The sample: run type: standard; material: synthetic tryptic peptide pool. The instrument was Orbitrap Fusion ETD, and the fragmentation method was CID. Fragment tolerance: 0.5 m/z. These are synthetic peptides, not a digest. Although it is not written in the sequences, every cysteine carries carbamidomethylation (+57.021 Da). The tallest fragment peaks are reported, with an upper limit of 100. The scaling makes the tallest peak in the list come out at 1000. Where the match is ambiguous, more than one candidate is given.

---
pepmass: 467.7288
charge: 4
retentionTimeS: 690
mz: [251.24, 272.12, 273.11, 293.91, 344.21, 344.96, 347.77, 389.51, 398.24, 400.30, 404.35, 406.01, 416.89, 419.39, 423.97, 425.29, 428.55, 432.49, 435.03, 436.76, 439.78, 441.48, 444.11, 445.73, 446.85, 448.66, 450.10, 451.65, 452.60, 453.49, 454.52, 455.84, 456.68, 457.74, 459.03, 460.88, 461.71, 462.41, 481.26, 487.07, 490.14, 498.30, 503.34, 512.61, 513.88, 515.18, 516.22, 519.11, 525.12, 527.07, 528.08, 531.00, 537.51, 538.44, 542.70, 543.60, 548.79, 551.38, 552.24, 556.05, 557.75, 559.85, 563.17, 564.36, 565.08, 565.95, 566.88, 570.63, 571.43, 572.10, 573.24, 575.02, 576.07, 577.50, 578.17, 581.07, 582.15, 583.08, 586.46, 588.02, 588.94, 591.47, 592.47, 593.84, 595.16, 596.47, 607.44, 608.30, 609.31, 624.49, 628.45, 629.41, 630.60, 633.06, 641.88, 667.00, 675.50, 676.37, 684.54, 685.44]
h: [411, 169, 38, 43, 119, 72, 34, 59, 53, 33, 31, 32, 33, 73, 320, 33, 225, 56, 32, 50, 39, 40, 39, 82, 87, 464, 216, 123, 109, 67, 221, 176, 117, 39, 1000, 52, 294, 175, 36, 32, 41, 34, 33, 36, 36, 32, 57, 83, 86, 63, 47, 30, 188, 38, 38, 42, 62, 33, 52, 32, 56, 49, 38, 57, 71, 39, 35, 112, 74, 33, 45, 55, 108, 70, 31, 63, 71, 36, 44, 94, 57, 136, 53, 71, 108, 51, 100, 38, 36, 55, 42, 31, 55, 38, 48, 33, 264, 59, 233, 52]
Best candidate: ASHSSSHTSGIEADTKPR [99%]
Modified residues: none
Monoisotopic mass: 1866.8820 Da
Mass error: +2.2 ppm
Intensity explained: 19%
Cleavages seen: 7 of 17
Measured neutral mass: 1866.886 Da
Cleavage: one end was not made by the enzyme
Marked peaks: y4++ 251.24 | y2 272.12 | y6++ 344.21 | y3 400.30 | y15+++ 525.12 | y10++ 537.51 | y11++ 588.02 | b12++ 591.47 | b14-H2O++ 675.50 | b14++ 684.54